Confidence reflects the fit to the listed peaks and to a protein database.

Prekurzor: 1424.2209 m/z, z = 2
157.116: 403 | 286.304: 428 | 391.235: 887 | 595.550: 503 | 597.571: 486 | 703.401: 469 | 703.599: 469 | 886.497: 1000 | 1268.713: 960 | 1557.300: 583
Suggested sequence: DSAAPSPIPGADNLSADPVVSPPTSIPFK - possible, 60%
Precursor neutral mass: 2846.427 Da
Explained peaks: 391.24 = y3+; 886.50 = y8+; 1268.71 = y12+

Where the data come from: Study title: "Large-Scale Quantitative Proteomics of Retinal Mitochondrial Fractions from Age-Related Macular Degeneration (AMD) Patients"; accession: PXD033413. organism=Homo sapiens. Sample details: material: retinal pigment epithelium, organelle-enriched fraction; clinical group: early AMD (Minnesota Grading System stage 2). Peptides were generated by digestion with trypsin. For these measurements the instrument was Orbitrap Fusion Lumos.